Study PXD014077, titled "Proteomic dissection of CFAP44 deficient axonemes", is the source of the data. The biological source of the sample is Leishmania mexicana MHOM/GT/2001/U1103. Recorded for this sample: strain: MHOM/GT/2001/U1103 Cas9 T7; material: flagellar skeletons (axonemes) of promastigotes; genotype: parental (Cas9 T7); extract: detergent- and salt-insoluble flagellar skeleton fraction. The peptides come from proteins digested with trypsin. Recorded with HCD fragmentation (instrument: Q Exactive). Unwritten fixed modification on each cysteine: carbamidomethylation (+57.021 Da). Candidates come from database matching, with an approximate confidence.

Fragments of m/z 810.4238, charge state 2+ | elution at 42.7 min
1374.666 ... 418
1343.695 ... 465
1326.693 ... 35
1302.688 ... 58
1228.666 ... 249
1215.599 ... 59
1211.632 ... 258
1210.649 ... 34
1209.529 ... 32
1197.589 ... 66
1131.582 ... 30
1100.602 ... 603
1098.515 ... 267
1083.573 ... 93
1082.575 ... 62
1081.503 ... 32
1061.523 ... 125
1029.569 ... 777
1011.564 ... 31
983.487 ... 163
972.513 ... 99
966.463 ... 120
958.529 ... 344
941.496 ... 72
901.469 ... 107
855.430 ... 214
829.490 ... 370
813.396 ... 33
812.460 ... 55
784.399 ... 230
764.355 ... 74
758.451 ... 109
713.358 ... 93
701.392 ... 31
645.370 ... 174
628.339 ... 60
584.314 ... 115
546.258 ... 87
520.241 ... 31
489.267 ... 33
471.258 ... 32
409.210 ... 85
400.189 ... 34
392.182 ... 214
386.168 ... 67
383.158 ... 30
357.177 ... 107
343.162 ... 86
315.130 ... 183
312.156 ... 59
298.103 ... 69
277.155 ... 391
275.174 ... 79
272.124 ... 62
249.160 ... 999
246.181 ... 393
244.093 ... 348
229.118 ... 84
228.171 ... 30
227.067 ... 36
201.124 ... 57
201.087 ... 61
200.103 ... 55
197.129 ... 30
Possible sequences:
1. YLDQAAEAIRQDVK - 0.99
Modifications: none; Formula: C70H114N20O24; Calculated monoisotopic mass: 1618.8315 Da; Mass error: +1.0 ppm; Intensity explained: 74%; Cleavages seen: 10 of 13; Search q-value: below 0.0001; Protein match: Uncharacterized protein (LMXM_04_0550, E9AK37); Order not shown by the fragments: Y1-L2, Q11-D12, V13-K14
Peak assignments: 200.103 [QA internal] | 201.087 [AE internal] | 201.124 [LD-CO internal] | 228.171 [y2-H2O+] | 229.118 [LD internal] | 244.093 [DQ internal] | 246.181 [y2+] | 249.160 [a2+] | 272.124 [AAE internal] | 277.155 [b2+] | 315.130 [DQA internal] | 343.162 [QDV internal] | 357.177 [LDQ internal] | 386.168 [DQAA internal] | 392.182 [b3+] | 471.258 [y4-H2O+] | 489.267 [y4+] | 520.241 [b4+] | 628.339 [y5-NH3+] | 645.370 [y5+] | 758.451 [y6+] | 812.460 [y7-NH3+] | 829.490 [y7+] | 958.529 [y8+] | 1011.564 [y9-H2O+] | 1029.569 [y9+] | 1083.573 [y10-NH3+] | 1100.602 [y10+] | 1131.582 [b10+] | 1210.649 [y11-H2O+] | 1211.632 [y11-NH3+] | 1228.666 [y11+] | 1343.695 [y12+] | 1374.666 [b12+]